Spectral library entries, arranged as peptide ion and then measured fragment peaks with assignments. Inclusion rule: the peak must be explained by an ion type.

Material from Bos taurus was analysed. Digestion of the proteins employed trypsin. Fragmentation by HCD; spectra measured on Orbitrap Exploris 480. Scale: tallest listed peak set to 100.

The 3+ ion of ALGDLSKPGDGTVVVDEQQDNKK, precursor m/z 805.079
157.133[100%] [a2]  1004.464[84%] [y8]  1103.533[79%] [y9]  864.923[53%] [y16(2+)]  129.102[48%] [y1-H2O]  185.128[46%] [b2]
1202.601[45%] [y10]  1115.053[38%] [y21(2+)]  1112.558[33%] [b12]  1211.627[30%] [b13]  357.177[28%] [b4]  889.437[28%] [y7]
216.134[25%] [int SK]  552.270[21%] [y9(2+)]  1094.549[19%] [b12-H2O]  1728.841[19%] [y16]  601.804[18%] [y10(2+)]  547.777[17%] [b12-H2O(2+)]
972.487[16%] [y18(2+)]  389.250[16%] [y3]  286.140[14%] [int LGD]  928.972[14%] [y17(2+)]  504.277[12%] [y4]  1310.697[12%] [b14]
760.394[11%] [y6]  557.292[11%] [b6]  502.735[11%] [y8(2+)]  1029.029[11%] [y19(2+)]  147.113[10%] [y1]  632.340[10%] [y5]
470.258[10%] [b5]  685.389[10%] [b7]  373.171[10%] [int GDLS]
Certainty: 99%

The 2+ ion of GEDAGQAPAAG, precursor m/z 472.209
147.076[100%] [y2]  169.097[89%] [int AP]  315.166[84%] [y4]  187.071[80%] [b2]  159.076[67%] [a2]  240.134[52%] [int APA]
629.252[52%] [b7]  141.102[46%] [int AP-CO]  302.098[44%] [b3]  386.203[32%] [y5]  257.124[21%] [int AGQ]  611.236[19%] [b7-H2O]
143.081[18%] [int AA]  373.134[17%] [b4]  186.087[17%] [int GQ]  612.223[16%] [b7-NH3]  558.215[16%] [b6]  311.171[16%] [int APAA]
797.343[15%] [b9]  372.151[15%] [int DAGQ]  115.086[13%] [int AA-CO]  218.113[13%] [y3]  129.066[11%] [y2-H2O]  540.201[11%] [b6-H2O]
355.124[10%] [b4-H2O]
Certainty: 99%

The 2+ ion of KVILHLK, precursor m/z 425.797
129.102[100%] [y1-H2O]  110.071[41%] [imm H]  623.424[30%] [y5]  722.493[26%] [y6]  147.113[26%] [y1]  364.234[25%] [int ILH]
397.256[17%] [y3]  130.086[17%] [y1-NH3]  260.197[10%] [y2]  510.340[10%] [y4]  463.303[10%] [int VILH]  591.397[7%] [b5]
477.318[7%] [int ILHL]  211.144[5%] [b2-NH3]
Certainty: 99%

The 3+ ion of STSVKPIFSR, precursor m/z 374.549
619.356[100%] [y5]  161.092[23%] [a2]  189.087[21%] [b2]  175.119[21%] [y1]  409.221[21%] [y3]  120.081[20%] [imm F]
747.450[16%] [y6]  171.076[11%] [b2-H2O]
Certainty: 99%

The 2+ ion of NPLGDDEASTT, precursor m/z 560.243
120.065[100%] [y1]  221.113[51%] [y2]  203.102[51%] [y2-H2O]  741.307[48%] [b7]  325.187[42%] [b3]  308.160[39%] [b3-NH3]
212.103[31%] [b2]  881.362[27%] [b9-H2O]  612.262[24%] [b6]  383.191[20%] [int PLGD]  307.176[19%] [b3-H2O]  189.087[18%] [int ST]
498.218[17%] [int PLGDD]  184.108[17%] [a2]  812.342[16%] [b8]  195.076[15%] [b2-NH3]  724.278[13%] [b7-NH3]  161.092[13%] [int ST-CO]
316.114[13%] [int DEA]  723.292[12%] [b7-H2O]  245.076[11%] [int DE]  497.235[10%] [b5]  627.262[10%] [int PLGDDE]  159.076[9%] [int AS]
171.076[9%] [int ST-H2O]
Certainty: 99%